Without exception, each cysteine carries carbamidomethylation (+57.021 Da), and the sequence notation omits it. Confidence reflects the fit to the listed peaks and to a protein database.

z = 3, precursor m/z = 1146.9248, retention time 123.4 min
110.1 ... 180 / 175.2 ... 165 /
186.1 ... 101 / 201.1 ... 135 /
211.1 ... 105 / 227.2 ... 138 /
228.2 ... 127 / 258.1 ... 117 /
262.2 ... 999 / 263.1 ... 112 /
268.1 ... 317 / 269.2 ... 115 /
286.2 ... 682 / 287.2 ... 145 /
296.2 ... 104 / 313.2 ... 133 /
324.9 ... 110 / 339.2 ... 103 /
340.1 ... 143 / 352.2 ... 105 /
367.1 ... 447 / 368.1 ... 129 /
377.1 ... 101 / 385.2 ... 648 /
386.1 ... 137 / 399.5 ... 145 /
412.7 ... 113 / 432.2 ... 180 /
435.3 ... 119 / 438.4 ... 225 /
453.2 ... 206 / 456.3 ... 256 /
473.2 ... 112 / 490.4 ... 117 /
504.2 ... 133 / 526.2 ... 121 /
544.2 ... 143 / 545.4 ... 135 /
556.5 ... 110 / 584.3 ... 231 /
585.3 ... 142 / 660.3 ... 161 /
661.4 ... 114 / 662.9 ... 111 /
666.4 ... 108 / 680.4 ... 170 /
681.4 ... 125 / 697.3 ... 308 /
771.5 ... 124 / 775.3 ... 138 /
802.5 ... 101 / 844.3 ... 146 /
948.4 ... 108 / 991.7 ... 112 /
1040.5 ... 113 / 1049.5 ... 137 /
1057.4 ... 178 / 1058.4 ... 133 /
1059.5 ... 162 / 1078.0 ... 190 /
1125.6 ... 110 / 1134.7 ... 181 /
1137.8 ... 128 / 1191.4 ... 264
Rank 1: [+43.0058]-ENVAQLFNVLLGDSHGLNIETLDKDVALDSR
Confidence in the match: moderate
Close rivals: none
Neutral mass: 3437.753 Da
Peak labels:
110.1 ... 180 = imm H / 175.2 ... 165 = y1 /
186.1 ... 101 = unknown / 201.1 ... 135 = unknown /
211.1 ... 105 = unknown / 227.2 ... 138 = unknown /
228.2 ... 127 = unknown / 258.1 ... 117 = unknown /
262.2 ... 999 = y2 / 263.1 ... 112 = unknown /
268.1 ... 317 = unknown / 269.2 ... 115 = unknown /
286.2 ... 682 = unknown / 287.2 ... 145 = unknown /
296.2 ... 104 = unknown / 313.2 ... 133 = unknown /
324.9 ... 110 = unknown / 339.2 ... 103 = unknown /
340.1 ... 143 = unknown / 352.2 ... 105 = unknown /
367.1 ... 447 = unknown / 368.1 ... 129 = unknown /
377.1 ... 101 = y3 / 385.2 ... 648 = unknown /
386.1 ... 137 = unknown / 399.5 ... 145 = unknown /
412.7 ... 113 = unknown / 432.2 ... 180 = unknown /
435.3 ... 119 = unknown / 438.4 ... 225 = unknown /
453.2 ... 206 = unknown / 456.3 ... 256 = unknown /
473.2 ... 112 = y4-NH3 / 490.4 ... 117 = y4 /
504.2 ... 133 = unknown / 526.2 ... 121 = unknown /
544.2 ... 143 = y5-NH3 / 545.4 ... 135 = unknown /
556.5 ... 110 = unknown / 584.3 ... 231 = unknown /
585.3 ... 142 = unknown / 660.3 ... 161 = y6 /
661.4 ... 114 = unknown / 662.9 ... 111 = unknown /
666.4 ... 108 = unknown / 680.4 ... 170 = b6-H2O /
681.4 ... 125 = unknown / 697.3 ... 308 = unknown /
771.5 ... 124 = unknown / 775.3 ... 138 = y7 /
802.5 ... 101 = unknown / 844.3 ... 146 = unknown /
948.4 ... 108 = y17²⁺ / 991.7 ... 112 = unknown /
1040.5 ... 113 = b9-H2O or y19-H2O²⁺ / 1049.5 ... 137 = y19²⁺ /
1057.4 ... 178 = unknown / 1058.4 ... 133 = unknown /
1059.5 ... 162 = unknown / 1078.0 ... 190 = y20²⁺ /
1125.6 ... 110 = unknown / 1134.7 ... 181 = y21²⁺ /
1137.8 ... 128 = unknown / 1191.4 ... 264 = y22²⁺

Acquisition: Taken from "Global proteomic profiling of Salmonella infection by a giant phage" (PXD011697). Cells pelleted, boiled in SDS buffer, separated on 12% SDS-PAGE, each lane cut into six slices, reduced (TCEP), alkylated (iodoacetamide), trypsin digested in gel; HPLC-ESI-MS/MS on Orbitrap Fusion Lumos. Conditions of this sample: organism: Salmonella enterica serovar Typhimurium; material: cells; medium: M9CA medium with glucose. Proteolysis was carried out with trypsin. The experiment used Orbitrap Fusion Lumos as its mass spectrometer. Expect fragment mass errors of up to 0.5 m/z.